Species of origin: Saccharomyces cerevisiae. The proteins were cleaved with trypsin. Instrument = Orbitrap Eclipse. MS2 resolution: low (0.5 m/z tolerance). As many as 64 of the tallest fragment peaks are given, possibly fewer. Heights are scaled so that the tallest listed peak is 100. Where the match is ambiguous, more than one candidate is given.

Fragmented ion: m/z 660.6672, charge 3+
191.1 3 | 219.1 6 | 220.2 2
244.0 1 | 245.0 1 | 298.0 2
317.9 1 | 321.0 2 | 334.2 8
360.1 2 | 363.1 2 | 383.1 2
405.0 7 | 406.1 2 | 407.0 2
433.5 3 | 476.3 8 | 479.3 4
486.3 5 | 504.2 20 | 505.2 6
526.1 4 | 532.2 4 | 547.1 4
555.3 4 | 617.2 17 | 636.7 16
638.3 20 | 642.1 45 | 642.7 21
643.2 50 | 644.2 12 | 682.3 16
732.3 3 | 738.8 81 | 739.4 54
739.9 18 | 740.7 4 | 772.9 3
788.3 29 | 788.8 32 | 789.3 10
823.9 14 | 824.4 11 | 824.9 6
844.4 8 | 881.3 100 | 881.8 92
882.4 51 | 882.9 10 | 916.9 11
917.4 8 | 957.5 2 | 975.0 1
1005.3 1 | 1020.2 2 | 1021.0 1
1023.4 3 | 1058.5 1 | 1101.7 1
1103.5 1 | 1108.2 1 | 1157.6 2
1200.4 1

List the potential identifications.
FADAVLDQYIGSIHSLCK [confident, 99%]

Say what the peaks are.
- 881.3: y16++
- 738.8: y13++
- 788.8: y14++
- 504.2: b5
- 617.2: b6
- 682.3: y12++ or y6-H2O
- 823.9: y15++
- 916.9: y17++
- 334.2: b3
- 476.3: a5
- 844.4: y8
- 405.0: b4
- 219.1: b2
- 505.2: b5 isotope
- 486.3: b5-H2O
- 526.1: y14+++
- 479.3: y9++
- 732.3: b7
- 191.1: a2
- 1023.4: b9
- 406.1: b4 isotope
- 957.5: y9

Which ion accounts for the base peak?
The ion y16++ accounts for m/z 881.3: the last 16 residues (DAVLDQYIGSIHSLCK), charge 2+.

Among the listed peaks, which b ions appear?
b2, b3, b4, b5, b6, b7 and b9.

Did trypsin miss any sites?
None were missed.